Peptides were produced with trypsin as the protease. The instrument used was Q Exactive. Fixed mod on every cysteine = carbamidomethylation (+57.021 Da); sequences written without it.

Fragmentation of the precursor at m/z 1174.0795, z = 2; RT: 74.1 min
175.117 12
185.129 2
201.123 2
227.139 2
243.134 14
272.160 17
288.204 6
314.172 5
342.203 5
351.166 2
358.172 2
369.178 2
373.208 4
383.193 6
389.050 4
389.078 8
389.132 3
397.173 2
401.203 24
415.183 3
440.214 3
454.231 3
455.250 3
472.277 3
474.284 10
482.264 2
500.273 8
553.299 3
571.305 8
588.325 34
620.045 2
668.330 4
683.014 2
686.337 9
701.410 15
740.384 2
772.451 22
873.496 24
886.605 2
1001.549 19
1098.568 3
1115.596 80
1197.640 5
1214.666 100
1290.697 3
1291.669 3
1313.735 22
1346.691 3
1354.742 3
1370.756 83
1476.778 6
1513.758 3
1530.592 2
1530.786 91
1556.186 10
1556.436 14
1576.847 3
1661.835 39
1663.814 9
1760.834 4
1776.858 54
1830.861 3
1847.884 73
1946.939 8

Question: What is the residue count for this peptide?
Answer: 21 residues in total.

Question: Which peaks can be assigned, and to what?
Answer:
| m/z | ion |
|---|---|
| 175.117 | y1 |
| 185.129 | AL internal |
| 243.134 | LE internal |
| 272.160 | b3 |
| 288.204 | y2 |
| 314.172 | ALE internal |
| 342.203 | LEV internal |
| 373.208 | a4 |
| 383.193 | b4-H2O |
| 401.203 | b4 |
| 415.183 | EVAD internal |
| 472.277 | a5 |
| 474.284 | y3 |
| 482.264 | b5-H2O |
| 500.273 | b5 |
| 553.299 | b6-H2O |
| 571.305 | b6 |
| 588.325 | y4 |
| 668.330 | b7-H2O |
| 686.337 | b7 |
| 701.410 | y5 |
| 772.451 | y6 |
| 873.496 | y7 |
| 1001.549 | y8 |
| 1098.568 | y9-NH3 |
| 1115.596 | y9 |
| 1197.640 | y10-NH3 |
| 1214.666 | y10 |
| 1313.735 | y11 |
| 1370.756 | y12 |
| 1513.758 | y13-NH3 |
| 1530.786 | y13 |
| 1661.835 | y14 |
| 1776.858 | y15 |
| 1830.861 | y16-NH3 |
| 1847.884 | y16 |

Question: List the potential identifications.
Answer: SALEVADMCGVVNQTAINWIR
Confidence: 99%

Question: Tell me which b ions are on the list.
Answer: b3, b4, b5, b6 and b7.